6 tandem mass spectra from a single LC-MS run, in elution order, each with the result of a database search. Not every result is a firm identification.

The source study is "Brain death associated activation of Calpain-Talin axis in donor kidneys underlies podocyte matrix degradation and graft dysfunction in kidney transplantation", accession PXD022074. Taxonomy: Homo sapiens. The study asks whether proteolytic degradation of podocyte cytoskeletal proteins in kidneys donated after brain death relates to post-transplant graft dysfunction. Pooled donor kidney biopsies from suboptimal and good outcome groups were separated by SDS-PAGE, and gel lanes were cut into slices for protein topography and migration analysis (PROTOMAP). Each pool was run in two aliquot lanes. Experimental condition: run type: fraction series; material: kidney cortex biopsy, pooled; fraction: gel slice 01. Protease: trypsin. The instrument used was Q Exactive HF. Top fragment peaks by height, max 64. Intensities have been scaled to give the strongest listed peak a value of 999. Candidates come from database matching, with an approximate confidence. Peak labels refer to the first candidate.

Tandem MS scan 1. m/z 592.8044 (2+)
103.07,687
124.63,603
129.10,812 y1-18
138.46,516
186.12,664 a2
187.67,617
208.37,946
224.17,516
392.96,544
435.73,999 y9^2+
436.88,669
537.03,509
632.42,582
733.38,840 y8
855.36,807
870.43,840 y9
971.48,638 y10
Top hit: NVTHGVSNSAAK (90%)
Molecular formula: C48H81N17O18 | Matched intensity: 41% | Backbone bonds with an ion: 3 of 11 | From protein: Intermembrane lipid transfer protein VPS13D (VPS13D, Q5THJ4) | Position in protein: 4100-4111 | Residues the ladder does not order: N1-V2, G5-K12

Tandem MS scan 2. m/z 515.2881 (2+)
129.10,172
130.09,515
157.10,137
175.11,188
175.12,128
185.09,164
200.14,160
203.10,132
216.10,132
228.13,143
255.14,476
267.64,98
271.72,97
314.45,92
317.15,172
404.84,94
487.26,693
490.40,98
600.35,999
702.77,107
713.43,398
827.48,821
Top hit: unidentified

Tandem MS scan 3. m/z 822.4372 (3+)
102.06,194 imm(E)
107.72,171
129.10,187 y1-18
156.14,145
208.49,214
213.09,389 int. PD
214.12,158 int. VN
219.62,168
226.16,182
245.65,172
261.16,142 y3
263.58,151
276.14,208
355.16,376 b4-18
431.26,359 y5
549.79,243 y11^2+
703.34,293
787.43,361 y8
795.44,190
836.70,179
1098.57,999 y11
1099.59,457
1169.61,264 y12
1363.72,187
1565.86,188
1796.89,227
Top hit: GDISISGPKVNVEAPDVNLEGLGGK (60%)

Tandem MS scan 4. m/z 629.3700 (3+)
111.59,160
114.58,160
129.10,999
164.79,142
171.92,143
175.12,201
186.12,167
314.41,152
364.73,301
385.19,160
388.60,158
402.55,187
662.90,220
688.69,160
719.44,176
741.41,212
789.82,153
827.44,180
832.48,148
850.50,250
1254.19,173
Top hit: no peptide assigned

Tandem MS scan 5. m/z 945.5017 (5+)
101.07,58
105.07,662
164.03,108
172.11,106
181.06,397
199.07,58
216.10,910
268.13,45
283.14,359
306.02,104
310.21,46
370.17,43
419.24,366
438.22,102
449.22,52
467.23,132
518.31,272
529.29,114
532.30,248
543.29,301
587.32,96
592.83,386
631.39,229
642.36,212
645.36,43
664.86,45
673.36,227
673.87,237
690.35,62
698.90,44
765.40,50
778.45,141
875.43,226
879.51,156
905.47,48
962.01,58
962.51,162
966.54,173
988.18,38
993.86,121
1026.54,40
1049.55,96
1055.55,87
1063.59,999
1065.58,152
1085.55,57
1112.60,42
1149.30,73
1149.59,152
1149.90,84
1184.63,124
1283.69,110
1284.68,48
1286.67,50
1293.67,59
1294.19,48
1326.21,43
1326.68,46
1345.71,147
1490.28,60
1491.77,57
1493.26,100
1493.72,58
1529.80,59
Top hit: no confident match

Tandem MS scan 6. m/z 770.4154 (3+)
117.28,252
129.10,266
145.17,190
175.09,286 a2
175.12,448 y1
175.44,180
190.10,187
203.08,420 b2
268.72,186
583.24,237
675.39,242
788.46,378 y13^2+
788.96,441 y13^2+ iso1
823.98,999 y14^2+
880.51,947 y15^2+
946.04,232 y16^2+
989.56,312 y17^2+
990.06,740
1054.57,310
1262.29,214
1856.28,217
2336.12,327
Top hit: MAESMLAILC[Carbamidomethyl]HILRGEPVIR (90%)
Molecular formula: C100H173N29O27S3 | Matched intensity: 56% | Backbone bonds with an ion: 7 of 19 | From protein: E3 ubiquitin-protein ligase HUWE1 (HUWE1, Q7Z6Z7) | Position in protein: 1269-1288 | Residues the ladder does not order: M1-A2, I8-I19